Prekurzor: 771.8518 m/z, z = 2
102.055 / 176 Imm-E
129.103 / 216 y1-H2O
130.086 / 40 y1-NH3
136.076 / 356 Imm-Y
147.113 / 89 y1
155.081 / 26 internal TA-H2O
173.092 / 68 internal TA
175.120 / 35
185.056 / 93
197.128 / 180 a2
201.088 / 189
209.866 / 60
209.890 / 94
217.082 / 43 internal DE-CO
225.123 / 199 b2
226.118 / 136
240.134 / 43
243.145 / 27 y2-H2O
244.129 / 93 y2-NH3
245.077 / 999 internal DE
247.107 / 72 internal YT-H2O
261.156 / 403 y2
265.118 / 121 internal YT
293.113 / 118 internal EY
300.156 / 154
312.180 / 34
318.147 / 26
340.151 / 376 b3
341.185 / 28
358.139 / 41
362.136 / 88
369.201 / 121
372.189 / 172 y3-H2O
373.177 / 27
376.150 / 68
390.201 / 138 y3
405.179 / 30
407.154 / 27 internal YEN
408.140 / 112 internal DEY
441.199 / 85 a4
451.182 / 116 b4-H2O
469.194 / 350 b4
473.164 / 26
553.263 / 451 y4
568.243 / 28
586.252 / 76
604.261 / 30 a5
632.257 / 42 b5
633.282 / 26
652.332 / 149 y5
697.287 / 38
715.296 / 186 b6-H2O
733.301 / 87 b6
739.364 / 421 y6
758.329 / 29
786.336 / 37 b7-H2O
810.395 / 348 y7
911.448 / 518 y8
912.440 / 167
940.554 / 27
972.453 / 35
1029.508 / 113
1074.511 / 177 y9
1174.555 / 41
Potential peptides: {"[-17.0265]-QLDEYTASVYENK": "99%"}
Theoretical neutral mass: 1541.6886 Da | Mass error: +0.3 ppm | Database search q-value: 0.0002 | Protein's organism: Clostridioides difficile | Precursor neutral mass: 1541.689 Da | Stretches of unproven order: Q1-L2

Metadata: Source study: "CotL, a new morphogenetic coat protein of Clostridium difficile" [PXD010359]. The sample is from Clostridioides difficile 630. Sample details: strain: 630; material: spores; extract: total spore proteins, urea 8 M. Proteins were subjected to digestion with trypsin. Recorded with HCD fragmentation (instrument: Q Exactive HF).